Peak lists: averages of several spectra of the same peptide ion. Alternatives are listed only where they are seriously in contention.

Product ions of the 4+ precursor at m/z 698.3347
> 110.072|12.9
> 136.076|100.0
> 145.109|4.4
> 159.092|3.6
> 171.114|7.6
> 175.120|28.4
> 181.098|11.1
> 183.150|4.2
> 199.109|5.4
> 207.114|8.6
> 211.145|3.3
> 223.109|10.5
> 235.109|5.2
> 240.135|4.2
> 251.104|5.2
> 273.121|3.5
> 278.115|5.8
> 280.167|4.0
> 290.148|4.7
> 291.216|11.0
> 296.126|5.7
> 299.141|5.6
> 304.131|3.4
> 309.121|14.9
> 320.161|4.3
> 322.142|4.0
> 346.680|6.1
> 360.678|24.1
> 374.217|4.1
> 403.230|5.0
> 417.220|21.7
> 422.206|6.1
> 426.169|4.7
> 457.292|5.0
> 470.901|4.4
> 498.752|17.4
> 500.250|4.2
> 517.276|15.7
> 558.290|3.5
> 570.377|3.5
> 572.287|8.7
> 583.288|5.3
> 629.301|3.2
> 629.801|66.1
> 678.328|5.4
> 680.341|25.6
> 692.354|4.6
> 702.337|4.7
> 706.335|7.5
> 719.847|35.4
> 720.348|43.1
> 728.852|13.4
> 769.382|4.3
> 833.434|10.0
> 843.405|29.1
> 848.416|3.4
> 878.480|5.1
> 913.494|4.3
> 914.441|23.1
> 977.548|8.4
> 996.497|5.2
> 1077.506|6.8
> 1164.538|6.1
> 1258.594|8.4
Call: [+144.1021]-YSTSHIYFDPTVASYAYYNLDR (prob. 0.99)
Theoretical neutral mass: 2789.3095 Da
Backbone bonds with an ion: 17 of 21
Order taken from the database: Y1-S4, V12-A13
Ions assigned: H immonium 110.07; Y immonium 136.08; whole tag 145.11; internal VA 171.11; y1 175.12; internal PT-18 181.10; internal PT 199.11; internal YA-28 207.11; internal SY-28 223.11; internal YA 235.11; internal SY 251.10; y2-17 273.12; internal YN 278.12; y2 290.15; internal ASY-18 304.13; internal ASY 322.14; b5^2 360.68; y3 403.23; b6^2 417.22; y6^2 422.21; internal YFD 426.17; b7^2 498.75; y4-17 500.25; y4 517.28; b8^2 572.29; b4 583.29; b9^2 629.80; b10^2 678.33; y5 680.34; a5 692.35; b5-18 702.34; b11-18^2 719.85; b5 720.35; b11^2 728.85; b12-18^2 769.38; b6 833.43; y6 843.41; b14-18^2 848.42; y7 914.44; b7 996.50; y8 1077.51; y9 1164.54; b9 1258.59

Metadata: The biological material was derived from Plasmodium falciparum. Note that fragmentation was by HCD.